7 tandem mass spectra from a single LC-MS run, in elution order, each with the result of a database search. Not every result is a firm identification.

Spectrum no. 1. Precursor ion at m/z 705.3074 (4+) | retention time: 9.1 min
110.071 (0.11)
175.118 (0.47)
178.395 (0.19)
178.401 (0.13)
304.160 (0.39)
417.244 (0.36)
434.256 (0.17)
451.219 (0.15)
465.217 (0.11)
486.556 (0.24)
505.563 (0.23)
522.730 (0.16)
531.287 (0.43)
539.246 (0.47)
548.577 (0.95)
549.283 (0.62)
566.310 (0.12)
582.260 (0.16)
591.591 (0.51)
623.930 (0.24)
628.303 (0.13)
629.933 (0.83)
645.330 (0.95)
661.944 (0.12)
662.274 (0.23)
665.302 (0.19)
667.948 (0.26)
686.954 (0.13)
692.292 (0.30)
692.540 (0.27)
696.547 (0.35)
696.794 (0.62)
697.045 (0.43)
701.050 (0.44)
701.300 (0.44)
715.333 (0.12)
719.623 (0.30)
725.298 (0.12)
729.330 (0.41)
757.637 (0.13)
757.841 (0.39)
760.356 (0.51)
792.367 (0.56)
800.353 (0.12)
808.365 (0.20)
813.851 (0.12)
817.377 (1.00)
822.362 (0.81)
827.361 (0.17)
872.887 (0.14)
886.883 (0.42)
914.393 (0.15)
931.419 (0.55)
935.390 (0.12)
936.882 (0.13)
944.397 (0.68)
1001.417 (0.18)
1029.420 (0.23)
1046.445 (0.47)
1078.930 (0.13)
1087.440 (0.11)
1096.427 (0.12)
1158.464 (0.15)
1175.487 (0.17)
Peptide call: [+304.2071]-EDQDHDREQGEEDNGDNNLER, 99%
Organism: Homo sapiens
Assigned peaks:
- H immonium, 110.071
- y1+, 175.118
- y2+, 304.160
- y3+, 417.244
- b1+, 434.256
- b5++, 465.217
- b9+++, 486.556
- b10+++, 505.563
- b6++, 522.730
- y4+, 531.287
- b11+++, 548.577
- b2+, 549.283
- b12+++, 591.591
- y5-NH3+, 628.303
- b13+++, 629.933
- y5+, 645.330
- b8++, 665.302
- b14+++, 667.948
- b15+++, 686.954
- precursor-NH3++++, 701.050
- precursor-NH3++++ 13C, 701.300
- b16+++, 725.298
- b9++, 729.330
- b10++, 757.841
- y6+, 760.356
- b4+, 792.367
- y7-NH3+, 800.353
- b11-NH3++, 813.851
- y7+, 817.377
- b11++, 822.362
- b12++, 886.883
- y8-NH3+, 914.393
- y8+, 931.419
- b13-H2O++, 935.390
- y16-NH3++, 936.882
- b13++, 944.397
- b14++, 1001.417
- y9-NH3+, 1029.420
- y9+, 1046.445
- b16-NH3++, 1078.930
- b16++, 1087.440
- y10-NH3+, 1158.464
- y10+, 1175.487

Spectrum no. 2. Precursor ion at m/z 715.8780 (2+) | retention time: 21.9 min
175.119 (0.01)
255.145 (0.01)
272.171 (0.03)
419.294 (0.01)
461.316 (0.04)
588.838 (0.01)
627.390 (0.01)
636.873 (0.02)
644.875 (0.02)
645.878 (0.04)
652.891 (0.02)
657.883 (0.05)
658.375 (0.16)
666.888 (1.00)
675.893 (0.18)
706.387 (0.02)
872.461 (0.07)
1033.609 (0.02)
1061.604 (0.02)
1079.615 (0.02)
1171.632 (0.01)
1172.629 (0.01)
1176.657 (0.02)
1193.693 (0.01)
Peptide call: [+304.2071]-RPS[+79.9663]TYGIPR, 98%
Organism: Homo sapiens
Assigned peaks:
- y1+, 175.119
- y2-NH3+, 255.145
- y2+, 272.171
- b1+, 461.316
- b3-H3PO4+, 627.390
- precursor-H3PO4++, 666.888
- y6+, 706.387
- y8-H3PO4+, 872.461
- b7-H3PO4+, 1061.604

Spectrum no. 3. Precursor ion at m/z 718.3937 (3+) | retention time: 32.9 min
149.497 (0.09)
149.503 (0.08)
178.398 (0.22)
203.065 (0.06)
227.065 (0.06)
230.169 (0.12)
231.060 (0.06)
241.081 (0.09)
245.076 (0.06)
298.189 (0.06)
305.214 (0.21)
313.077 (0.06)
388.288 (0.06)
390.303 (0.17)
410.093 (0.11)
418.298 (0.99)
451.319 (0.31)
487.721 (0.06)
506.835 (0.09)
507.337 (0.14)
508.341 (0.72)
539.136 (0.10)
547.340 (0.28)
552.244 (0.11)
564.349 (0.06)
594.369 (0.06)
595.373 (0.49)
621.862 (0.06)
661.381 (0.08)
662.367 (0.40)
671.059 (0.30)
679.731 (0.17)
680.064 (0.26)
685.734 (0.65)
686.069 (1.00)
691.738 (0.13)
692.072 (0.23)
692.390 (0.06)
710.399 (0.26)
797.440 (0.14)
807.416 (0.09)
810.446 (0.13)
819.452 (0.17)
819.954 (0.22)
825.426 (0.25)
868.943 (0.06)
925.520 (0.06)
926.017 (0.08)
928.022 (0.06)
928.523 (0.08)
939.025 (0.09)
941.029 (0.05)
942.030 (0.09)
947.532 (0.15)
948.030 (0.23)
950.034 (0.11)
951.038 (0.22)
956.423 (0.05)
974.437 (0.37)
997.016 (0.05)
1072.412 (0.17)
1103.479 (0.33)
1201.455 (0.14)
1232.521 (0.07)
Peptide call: [+304.2071]-LPQTS[+79.9663]DDEK[+304.2071]K[+304.2071], 65%; else [+304.2071]-LPQT[+79.9663]SDDEK[+304.2071]K[+304.2071], 35%
The fragments leave the site open.
Organism: Homo sapiens
Assigned peaks (first sequence):
- tag ion, 305.214
- a1+, 390.303
- b1+, 418.298
- y1+, 451.319
- y3++, 506.835
- y4++, 564.349
- y5++, 621.862
- precursor-H3PO4+++, 685.734
- precursor-H3PO4+++ 13C, 686.069
- y9-H3PO4++, 819.452
- y9-H3PO4++ 13C, 819.954

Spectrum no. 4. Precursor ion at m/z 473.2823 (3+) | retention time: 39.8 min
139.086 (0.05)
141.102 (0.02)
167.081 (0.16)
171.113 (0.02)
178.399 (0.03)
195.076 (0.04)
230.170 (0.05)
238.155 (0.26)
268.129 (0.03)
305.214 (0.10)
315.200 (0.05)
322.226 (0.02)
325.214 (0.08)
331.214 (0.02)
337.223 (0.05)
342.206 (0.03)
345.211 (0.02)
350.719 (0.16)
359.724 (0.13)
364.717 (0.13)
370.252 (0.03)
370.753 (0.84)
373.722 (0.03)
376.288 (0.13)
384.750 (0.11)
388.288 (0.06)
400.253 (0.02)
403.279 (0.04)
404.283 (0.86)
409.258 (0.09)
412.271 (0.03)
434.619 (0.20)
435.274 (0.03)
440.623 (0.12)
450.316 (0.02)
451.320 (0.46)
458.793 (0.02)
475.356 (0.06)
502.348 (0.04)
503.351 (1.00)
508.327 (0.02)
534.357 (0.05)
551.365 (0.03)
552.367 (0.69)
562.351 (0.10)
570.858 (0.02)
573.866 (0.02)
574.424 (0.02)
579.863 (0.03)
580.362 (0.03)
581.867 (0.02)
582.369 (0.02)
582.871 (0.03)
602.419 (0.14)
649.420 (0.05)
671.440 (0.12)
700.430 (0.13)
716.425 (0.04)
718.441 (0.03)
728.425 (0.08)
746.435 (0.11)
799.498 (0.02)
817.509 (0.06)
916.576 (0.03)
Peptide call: [+304.2071]-VVVS[+79.9663]PTK[+304.2071], 99%
Organism: Homo sapiens
Assigned peaks:
- tag ion, 305.214
- y3++, 325.214
- y4-H3PO4++, 359.724
- a1+, 376.288
- b1+, 404.283
- y5-H3PO4++, 409.258
- precursor-H3PO4+++, 440.623
- y1+, 451.320
- y6-H3PO4++, 458.793
- a2+, 475.356
- b2+, 503.351
- y2-H2O+, 534.357
- y2+, 552.367
- a3+, 574.424
- b3+, 602.419
- y3+, 649.420
- b4-H3PO4+, 671.440
- y4-H3PO4+, 718.441
- y5-H3PO4+, 817.509
- y6-H3PO4+, 916.576

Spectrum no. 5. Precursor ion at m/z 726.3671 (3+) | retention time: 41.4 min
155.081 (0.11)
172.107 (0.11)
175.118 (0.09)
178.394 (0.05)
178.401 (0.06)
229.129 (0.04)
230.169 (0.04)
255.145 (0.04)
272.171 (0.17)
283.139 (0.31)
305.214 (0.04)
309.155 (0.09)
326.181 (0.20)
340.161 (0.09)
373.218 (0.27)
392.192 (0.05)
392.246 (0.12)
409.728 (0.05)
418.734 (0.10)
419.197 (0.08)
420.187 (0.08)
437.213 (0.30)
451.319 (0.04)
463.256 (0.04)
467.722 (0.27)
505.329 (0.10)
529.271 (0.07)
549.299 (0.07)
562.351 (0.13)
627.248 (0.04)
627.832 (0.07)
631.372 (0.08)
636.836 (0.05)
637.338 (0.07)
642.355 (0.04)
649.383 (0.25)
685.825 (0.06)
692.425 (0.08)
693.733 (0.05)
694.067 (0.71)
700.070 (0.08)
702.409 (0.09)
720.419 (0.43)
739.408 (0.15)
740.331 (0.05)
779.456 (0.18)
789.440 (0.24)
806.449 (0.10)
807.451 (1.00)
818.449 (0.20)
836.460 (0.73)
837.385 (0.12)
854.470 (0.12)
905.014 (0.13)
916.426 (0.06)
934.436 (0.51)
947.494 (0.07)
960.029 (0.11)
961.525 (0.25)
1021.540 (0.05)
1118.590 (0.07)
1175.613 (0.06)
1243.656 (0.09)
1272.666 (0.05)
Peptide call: [+304.2071]-SLGSASPGPGQPPLSS[+79.9663]PTR, 85%; else [+304.2071]-SLGSASPGPGQPPLS[+79.9663]SPTR, 10%
The fragments leave the site open.
Organism: Homo sapiens
Assigned peaks (first sequence):
- PG internal, 155.081
- y1+, 175.118
- PGQ internal, 283.139
- tag ion, 305.214
- PGPG internal, 309.155
- GPGQ internal, 340.161
- y3+, 373.218
- b1+, 392.246
- y8-H3PO4++, 418.734
- y7++, 419.197
- PGPGQ internal, 437.213
- y8++, 467.722
- b2+, 505.329
- y5-H3PO4+, 529.271
- b3+, 562.351
- y5+, 627.248
- b4-H2O+, 631.372
- y13-H3PO4++, 636.836
- y13-H3PO4++ 13C, 637.338
- y6-H3PO4+, 642.355
- b4+, 649.383
- y13++, 685.825
- a5+, 692.425
- b5-H2O+, 702.409
- b5+, 720.419
- y7-H3PO4+, 739.408
- y6+, 740.331
- a6+, 779.456
- b6-H2O+, 789.440
- b6+, 807.451
- y8-H3PO4+, 836.460
- y7+, 837.385
- y8-H2O+, 916.426
- y8+, 934.436
- b8+, 961.525
- y10-H3PO4+, 1021.540
- y11-H3PO4+, 1118.590
- y12-H3PO4+, 1175.613
- b11+, 1243.656
- y13-H3PO4+, 1272.666

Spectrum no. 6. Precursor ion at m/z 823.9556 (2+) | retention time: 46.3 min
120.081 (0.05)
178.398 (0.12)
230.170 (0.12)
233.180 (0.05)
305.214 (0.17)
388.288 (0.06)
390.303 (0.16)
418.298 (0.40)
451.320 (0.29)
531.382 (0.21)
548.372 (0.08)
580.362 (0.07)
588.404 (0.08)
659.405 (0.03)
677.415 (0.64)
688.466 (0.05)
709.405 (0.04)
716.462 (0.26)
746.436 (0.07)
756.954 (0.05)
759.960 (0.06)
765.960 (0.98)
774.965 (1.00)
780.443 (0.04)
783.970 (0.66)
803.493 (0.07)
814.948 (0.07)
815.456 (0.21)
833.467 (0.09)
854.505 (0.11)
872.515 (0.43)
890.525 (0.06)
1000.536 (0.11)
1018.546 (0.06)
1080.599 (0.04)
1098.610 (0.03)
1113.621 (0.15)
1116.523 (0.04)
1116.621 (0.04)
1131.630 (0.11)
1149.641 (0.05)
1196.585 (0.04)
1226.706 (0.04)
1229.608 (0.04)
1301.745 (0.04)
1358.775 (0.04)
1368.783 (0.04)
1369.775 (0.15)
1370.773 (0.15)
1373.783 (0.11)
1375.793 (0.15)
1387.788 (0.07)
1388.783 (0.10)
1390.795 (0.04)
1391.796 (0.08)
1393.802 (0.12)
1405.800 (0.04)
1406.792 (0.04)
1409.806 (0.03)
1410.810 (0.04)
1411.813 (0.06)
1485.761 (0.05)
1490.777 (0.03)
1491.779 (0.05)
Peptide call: [+304.2071]-ILGQSS[+79.9663]PEK[+304.2071], 99%
Organism: Homo sapiens
Assigned peaks:
- tag ion, 305.214
- a1+, 390.303
- b1+, 418.298
- y1+, 451.320
- b2+, 531.382
- y2+, 580.362
- b3+, 588.404
- y3-H2O+, 659.405
- y3+, 677.415
- a4+, 688.466
- b4+, 716.462
- y4-H3PO4+, 746.436
- precursor-H3PO4++, 774.965
- b5+, 803.493
- precursor-H2O++, 814.948
- y5-H3PO4+, 833.467
- b6-H3PO4+, 872.515
- y7-H3PO4+, 1018.546
- b8-H3PO4+, 1098.610
- y7+, 1116.523
- y8-H3PO4+, 1131.630
- b8+, 1196.585
- y8+, 1229.608

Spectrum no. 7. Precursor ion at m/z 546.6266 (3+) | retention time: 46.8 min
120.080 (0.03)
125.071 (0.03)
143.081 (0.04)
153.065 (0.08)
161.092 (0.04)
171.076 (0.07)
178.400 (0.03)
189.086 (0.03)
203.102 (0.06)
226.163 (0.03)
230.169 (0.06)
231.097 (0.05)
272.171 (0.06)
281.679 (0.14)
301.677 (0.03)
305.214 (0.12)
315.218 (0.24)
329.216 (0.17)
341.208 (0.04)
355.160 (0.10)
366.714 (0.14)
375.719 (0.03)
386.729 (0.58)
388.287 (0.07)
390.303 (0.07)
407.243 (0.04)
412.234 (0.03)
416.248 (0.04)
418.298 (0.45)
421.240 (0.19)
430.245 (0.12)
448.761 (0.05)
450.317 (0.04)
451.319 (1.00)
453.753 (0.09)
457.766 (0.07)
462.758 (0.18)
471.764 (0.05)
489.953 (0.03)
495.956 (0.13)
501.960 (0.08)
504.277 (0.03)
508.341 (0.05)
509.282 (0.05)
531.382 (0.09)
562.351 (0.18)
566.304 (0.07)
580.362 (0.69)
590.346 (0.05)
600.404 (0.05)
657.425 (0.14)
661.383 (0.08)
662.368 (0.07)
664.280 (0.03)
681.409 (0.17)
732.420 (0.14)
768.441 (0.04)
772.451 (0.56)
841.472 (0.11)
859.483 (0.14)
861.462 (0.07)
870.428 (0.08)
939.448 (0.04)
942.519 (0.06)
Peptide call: [+304.2071]-LLS[+79.9663]GDSTEK[+304.2071], 99%
Organism: Homo sapiens
Assigned peaks:
- ST-CO internal, 161.092
- ST-H2O internal, 171.076
- ST internal, 189.086
- TE-CO internal, 203.102
- y1++, 226.163
- TE internal, 231.097
- y2-H2O++, 281.679
- tag ion, 305.214
- y3++, 341.208
- y4-H2O++, 375.719
- a1+, 390.303
- b1+, 418.298
- y1+, 451.319
- b2+, 531.382
- y2-H2O+, 562.351
- y2+, 580.362
- b3-H3PO4+, 600.404
- b4-H3PO4+, 657.425
- y3+, 681.409
- y4+, 768.441
- b5-H3PO4+, 772.451
- b6-H3PO4+, 859.483
- b5+, 870.428
- b6-H2O+, 939.448

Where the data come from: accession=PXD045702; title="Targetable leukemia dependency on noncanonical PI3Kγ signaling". Derived from Homo sapiens. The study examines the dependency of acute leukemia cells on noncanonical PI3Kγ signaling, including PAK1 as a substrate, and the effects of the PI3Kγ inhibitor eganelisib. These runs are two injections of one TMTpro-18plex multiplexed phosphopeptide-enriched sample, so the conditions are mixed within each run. Recorded for this sample: extract: phosphopeptide enrichment (Fe-NTA). Enzyme used for proteolysis: trypsin. Run on Orbitrap Fusion Lumos, fragmented with HCD.